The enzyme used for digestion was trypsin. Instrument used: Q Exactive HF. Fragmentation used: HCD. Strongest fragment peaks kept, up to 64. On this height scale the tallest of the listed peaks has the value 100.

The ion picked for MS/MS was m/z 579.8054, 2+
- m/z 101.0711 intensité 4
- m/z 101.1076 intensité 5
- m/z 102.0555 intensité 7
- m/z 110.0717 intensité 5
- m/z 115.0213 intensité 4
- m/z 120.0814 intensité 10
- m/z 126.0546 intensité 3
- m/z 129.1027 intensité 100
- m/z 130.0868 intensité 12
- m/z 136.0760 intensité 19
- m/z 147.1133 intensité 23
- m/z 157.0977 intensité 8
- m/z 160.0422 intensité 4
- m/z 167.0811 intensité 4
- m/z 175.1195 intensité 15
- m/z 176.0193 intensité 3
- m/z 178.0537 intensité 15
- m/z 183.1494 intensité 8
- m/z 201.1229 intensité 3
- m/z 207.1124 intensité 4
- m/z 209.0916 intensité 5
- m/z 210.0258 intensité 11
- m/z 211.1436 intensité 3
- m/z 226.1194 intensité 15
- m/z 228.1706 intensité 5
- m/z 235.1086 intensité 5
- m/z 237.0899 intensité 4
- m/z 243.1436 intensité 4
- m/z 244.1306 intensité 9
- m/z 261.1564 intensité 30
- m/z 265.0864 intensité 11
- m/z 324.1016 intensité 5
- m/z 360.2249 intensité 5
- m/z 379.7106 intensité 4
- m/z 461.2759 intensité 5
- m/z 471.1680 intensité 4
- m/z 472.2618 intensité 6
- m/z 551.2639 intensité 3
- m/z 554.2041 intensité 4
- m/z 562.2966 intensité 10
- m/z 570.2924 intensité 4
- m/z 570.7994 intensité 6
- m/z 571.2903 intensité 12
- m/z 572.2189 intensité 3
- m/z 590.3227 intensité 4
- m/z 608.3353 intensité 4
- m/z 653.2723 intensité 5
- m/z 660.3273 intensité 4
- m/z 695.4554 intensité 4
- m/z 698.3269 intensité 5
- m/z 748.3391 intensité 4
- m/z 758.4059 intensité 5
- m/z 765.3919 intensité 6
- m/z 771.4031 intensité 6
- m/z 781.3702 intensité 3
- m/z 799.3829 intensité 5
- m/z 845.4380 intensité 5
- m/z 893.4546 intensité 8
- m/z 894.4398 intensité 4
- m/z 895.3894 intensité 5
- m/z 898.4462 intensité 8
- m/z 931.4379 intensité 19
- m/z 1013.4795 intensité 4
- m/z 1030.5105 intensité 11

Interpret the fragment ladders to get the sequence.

In neutral form, the 2+ precursor at m/z 579.8054 has a mass of 1157.596 Da.

y series, C-terminal residue first, counted from water plus a proton (19.018):
y1 147.1133: +128.0955 = K
y2 261.1564: +114.0431 = N
y3 360.2249: +99.0685 = V
y4 461.2759: +101.0510 = T
y5 608.3353: +147.0594 = F
y6 771.4031: +163.0678 = Y
y7 931.4379: +160.0348 = C(+57.02)
y8 1030.5105: +99.0726 = V
Gap between the last y ion and the whole peptide (MH+): 128.09 = K

b series, read from the N-terminus, beginning at a proton (1.007):
b2 228.1706: +227.1633 = a gap, perhaps K + V
b4 551.2639: +323.0933 = a gap, perhaps C(+57.02) + Y
b5 698.3269: +147.0630 = F
b6 799.3829: +101.0560 = T
b7 898.4462: +99.0633 = V
Spacing between the final b ion and MH+ minus water: 242.15 = a gap, perhaps K + N

The peptide in the match is KVC(+57.02)YFTVNK, at 1157.590 Da by calculation.

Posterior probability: 0.99
Interpreted peaks:
| m/z | ion |
|---|---|
| 147.1133 | y1 |
| 261.1564 | y2 |
| 360.2249 | y3 |
| 461.2759 | y4 |
| 608.3353 | y5 |
| 771.4031 | y6 |
| 931.4379 | y7 |
| 1030.5105 | y8 |
| 228.1706 | b2 |
| 551.2639 | b4 |
| 698.3269 | b5 |
| 799.3829 | b6 |
| 898.4462 | b7 |
| 129.1027 | y1-H2O |
| 130.0868 | y1-NH3 |
| 243.1436 | y2-H2O |
| 244.1306 | y2-NH3 |
| 590.3227 | y5-H2O |
| 1013.4795 | y8-NH3 |
| 211.1436 | b2-NH3 |
| 781.3702 | b6-H2O |
| 101.1076 | a1 |
| 570.7994 | prec-H2O 2+ |
| 571.2903 | prec-NH3 2+ |
| 471.1680 | C(+57.02)YF internal |
| 572.2189 | C(+57.02)YFT internal |
| 120.0814 | immonium F |
| 136.0760 | immonium Y |